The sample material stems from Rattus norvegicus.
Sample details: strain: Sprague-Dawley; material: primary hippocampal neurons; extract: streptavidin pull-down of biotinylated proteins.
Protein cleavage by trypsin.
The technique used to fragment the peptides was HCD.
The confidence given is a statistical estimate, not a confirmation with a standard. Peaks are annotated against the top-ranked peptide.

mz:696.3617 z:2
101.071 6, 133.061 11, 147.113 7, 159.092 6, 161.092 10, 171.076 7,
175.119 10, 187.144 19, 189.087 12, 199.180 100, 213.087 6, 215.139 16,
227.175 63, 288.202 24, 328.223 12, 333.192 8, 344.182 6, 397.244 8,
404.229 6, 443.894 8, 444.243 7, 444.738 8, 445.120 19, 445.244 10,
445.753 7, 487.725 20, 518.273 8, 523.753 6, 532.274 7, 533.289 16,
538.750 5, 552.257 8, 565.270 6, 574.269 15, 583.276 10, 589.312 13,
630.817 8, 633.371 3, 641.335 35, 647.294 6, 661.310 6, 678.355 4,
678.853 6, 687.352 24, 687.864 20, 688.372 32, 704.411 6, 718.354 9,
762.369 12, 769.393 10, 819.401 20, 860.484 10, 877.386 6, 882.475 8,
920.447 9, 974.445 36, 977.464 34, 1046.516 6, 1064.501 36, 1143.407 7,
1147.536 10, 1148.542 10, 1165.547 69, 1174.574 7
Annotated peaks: 147.113 -> y1 | 762.369 -> y6 | 977.464 -> y8 | 1064.501 -> y9 | 1165.547 -> y10 | 583.276 -> y10++ | 227.175 -> b2 | 328.223 -> b3 | 523.753 -> y9-H2O++ | 1147.536 -> y10-H2O | 574.269 -> y10-H2O++ | 630.817 -> y11-H2O++ | 397.244 -> b4-H2O | 199.180 -> a2 | 687.352 -> precursor-H2O++ | 161.092 -> internal TS-CO | 171.076 -> internal TS-H2O | 187.144 -> internal LT-CO | 189.087 -> internal TS | 215.139 -> internal LT | 101.071 -> Imm-Q | 1148.542 -> y10-H2O iso1
Matches:
#1 LLTSSQINDC(+57.02)LK: 90%
Mods: carbamidomethylation on C10 | Chemical formula: C58H102N16O21S | Calculated monoisotopic mass: 1390.7126 Da | Intensity explained: 51% | From protein: Neurexophilin and PC-esterase domain family, member 1 (Nxpe1, A0ABK0LNL2) | Residues: 365-376 | Protein's organism: Rattus norvegicus | Precursor neutral mass: 1390.709 Da